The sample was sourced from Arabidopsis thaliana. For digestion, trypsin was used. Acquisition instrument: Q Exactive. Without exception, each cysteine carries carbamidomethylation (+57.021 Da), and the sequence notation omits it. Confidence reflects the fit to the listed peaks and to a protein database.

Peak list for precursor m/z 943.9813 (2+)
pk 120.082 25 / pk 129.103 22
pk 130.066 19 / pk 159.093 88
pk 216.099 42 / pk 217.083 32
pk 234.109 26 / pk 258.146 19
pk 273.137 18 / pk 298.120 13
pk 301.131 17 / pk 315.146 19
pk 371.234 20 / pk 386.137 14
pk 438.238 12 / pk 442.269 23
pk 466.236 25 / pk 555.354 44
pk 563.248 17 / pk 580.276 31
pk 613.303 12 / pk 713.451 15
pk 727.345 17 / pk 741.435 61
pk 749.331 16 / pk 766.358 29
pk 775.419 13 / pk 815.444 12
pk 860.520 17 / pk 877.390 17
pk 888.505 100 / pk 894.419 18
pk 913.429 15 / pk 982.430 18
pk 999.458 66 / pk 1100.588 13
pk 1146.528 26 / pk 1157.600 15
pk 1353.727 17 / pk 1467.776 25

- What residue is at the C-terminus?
  Serine (S)

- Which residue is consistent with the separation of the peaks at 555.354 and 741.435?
  A residue mass of 186.079, that of tryptophan (W), matches the observed gap of 186.081.

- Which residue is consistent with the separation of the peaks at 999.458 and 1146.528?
  Delta = 147.070; match: phenylalanine (F) (residue mass 147.068).

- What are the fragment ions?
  [(234.109, "y2"), (999.458, "y9"), (1146.528, "y10"), (258.146, "b2"), (371.234, "b3"), (442.269, "b4"), (555.354, "b5"), (741.435, "b6"), (888.505, "b7"), (1100.588, "b9"), (1157.600, "b10"), (1353.727, "b12"), (1467.776, "b13"), (216.099, "y2-H2O"), (217.083, "y2-NH3"), (982.430, "y9-NH3"), (273.137, "internal-NW-CO"), (301.131, "internal-NW"), (315.146, "internal-WQ"), (466.236, "internal-PDGPV"), (580.276, "internal-PDGPVN"), (120.082, "F immonium"), (159.093, "W immonium")]

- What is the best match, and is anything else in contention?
  KEIALWFPDGPVNWQS
Probability: 99%
Competing matches: -